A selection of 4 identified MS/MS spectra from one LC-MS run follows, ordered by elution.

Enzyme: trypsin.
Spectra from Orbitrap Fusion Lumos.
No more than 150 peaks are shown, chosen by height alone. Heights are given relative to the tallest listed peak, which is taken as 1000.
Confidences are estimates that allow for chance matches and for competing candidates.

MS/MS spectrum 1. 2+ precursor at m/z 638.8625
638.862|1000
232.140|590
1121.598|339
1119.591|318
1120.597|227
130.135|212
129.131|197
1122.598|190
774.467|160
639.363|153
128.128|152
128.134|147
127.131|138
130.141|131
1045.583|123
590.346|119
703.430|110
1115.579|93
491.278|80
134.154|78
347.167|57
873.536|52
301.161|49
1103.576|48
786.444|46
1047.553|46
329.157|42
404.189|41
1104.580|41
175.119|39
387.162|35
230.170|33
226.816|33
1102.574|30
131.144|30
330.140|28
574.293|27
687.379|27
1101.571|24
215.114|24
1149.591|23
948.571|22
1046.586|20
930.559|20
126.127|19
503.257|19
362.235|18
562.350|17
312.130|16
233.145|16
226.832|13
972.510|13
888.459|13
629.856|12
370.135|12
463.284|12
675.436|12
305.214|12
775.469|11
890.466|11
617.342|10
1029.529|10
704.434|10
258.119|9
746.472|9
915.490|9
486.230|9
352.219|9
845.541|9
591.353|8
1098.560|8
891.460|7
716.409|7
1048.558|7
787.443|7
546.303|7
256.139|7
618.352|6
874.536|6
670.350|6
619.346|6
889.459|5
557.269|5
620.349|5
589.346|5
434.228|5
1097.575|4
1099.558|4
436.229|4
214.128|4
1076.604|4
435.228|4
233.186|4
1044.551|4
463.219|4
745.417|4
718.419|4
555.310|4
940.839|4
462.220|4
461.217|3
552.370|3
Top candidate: [+304.2071]-GEVLAVGN[+0.9840]GR [0.99]
Bond coverage: 9 of 9
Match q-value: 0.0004
Interpreted peaks:
126.127  tag reporter
127.131  tag reporter
128.128  tag reporter
128.134  tag reporter
129.131  tag reporter
130.135  tag reporter
130.141  tag reporter
131.144  tag reporter
134.154  tag reporter
175.119  y1+
214.128  y2-H2O+
215.114  y2-NH3+
232.140  y2+
233.145  y2+ iso1
305.214  cleaved tag
329.157  y3-H2O+
330.140  y3-NH3+
347.167  y3+
362.235  b1+
387.162  y4-NH3+
404.189  y4+
463.284  a2+
486.230  y5-NH3+
491.278  b2+
503.257  y5+
557.269  y6-NH3+
562.350  a3+
574.293  y6+
590.346  b3+
591.353  b3+ iso1
629.856  parent-H2O++
638.862  parent++
639.363  parent++ iso1
670.350  y7-NH3+
675.436  a4+
687.379  y7+
703.430  b4+
704.434  b4+ iso1
746.472  a5+
774.467  b5+
775.469  b5+ iso1
786.444  y8+
787.443  y8+ iso1
845.541  a6+
873.536  b6+
874.536  b6+ iso1
915.490  y9+
930.559  b7+
1045.583  b8+
1046.586  b8+ iso1

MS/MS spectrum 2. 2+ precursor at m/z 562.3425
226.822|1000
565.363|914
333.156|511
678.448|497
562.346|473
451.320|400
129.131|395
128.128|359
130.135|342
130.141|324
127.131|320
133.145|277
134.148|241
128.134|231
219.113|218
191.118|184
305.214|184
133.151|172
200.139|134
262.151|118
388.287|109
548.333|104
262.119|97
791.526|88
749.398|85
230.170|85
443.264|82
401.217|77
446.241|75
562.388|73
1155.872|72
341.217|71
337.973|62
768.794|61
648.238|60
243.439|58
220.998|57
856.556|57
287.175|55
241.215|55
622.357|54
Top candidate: AFNLLNK[+304.2071] [0.99]
Bond coverage: 5 of 6
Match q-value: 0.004
Protein match: Probable cytosol aminopeptidase (pepA, Q6MH10)
Interpreted peaks:
127.131  tag reporter
128.128  tag reporter
128.134  tag reporter
129.131  tag reporter
130.135  tag reporter
130.141  tag reporter
133.145  tag reporter
133.151  tag reporter
134.148  tag reporter
191.118  a2+
219.113  b2+
262.119  int(FN)
305.214  cleaved tag
333.156  b3+
341.217  int(NLL)
446.241  b4+
451.320  y1+
548.333  y2-NH3+
562.346  parent++
565.363  y2+
678.448  y3+
791.526  y4+

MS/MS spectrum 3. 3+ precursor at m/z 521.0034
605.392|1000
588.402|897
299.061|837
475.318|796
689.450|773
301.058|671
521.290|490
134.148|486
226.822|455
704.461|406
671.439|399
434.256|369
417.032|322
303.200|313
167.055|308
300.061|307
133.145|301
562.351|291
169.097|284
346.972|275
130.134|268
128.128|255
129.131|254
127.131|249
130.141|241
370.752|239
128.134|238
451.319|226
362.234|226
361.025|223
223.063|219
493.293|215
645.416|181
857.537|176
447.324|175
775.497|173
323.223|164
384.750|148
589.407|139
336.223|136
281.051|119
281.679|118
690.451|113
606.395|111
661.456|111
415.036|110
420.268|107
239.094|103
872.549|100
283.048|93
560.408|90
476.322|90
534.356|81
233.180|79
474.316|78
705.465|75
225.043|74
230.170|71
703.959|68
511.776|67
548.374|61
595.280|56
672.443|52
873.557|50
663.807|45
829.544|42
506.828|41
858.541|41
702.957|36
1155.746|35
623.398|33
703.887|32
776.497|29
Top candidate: [+304.2071]-GLLTPAVAT[-18.0106]K[+304.2071] [0.90]
Bond coverage: 9 of 9
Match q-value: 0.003
Protein match: Uncharacterized protein (Bd0644, Q6MQ41)
Interpreted peaks:
127.131  tag reporter
128.128  tag reporter
128.134  tag reporter
129.131  tag reporter
130.134  tag reporter
130.141  tag reporter
133.145  tag reporter
134.148  tag reporter
169.097  int(PA)
303.200  y3++
362.234  b1+
447.324  a2+
451.319  y1+
475.318  b2+
476.322  b2+ iso1
534.356  y2+
560.408  a3+
588.402  b3+
589.407  b3+ iso1
605.392  y3+
606.395  y3+ iso1
661.456  a4+
671.439  b4-H2O+
672.443  b4-H2O+ iso1
689.450  b4+
690.451  b4+ iso1
704.461  y4+
705.465  y4+ iso1
775.497  y5+
776.497  y5+ iso1
829.544  a6+
857.537  b6+
858.541  b6+ iso1
872.549  y6+
873.557  y6+ iso1

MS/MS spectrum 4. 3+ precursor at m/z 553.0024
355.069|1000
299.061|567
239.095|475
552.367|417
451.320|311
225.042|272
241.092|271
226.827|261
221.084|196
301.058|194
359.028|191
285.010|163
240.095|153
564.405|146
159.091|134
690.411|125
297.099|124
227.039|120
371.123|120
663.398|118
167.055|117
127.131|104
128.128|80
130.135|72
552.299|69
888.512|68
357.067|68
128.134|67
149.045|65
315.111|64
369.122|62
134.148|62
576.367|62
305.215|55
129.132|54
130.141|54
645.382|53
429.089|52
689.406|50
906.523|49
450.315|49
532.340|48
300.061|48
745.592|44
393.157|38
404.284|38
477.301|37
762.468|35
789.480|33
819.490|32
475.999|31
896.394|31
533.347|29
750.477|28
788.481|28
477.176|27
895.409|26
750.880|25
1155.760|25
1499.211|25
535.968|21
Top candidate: [+304.2071]-VTASVGSWIK[+304.2071] with an M+1 precursor [0.99]
Bond coverage: 8 of 9
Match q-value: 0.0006
Interpreted peaks:
127.131  tag reporter
128.128  tag reporter
128.134  tag reporter
129.132  tag reporter
130.135  tag reporter
130.141  tag reporter
134.148  tag reporter
159.091  imm W
305.215  cleaved tag
404.284  b1+
451.320  y1+
564.405  y2+
576.367  b3+
645.382  b4-H2O+
663.398  b4+
750.477  y3+
762.468  b5+
819.490  b6+
888.512  b7-H2O+
906.523  b7+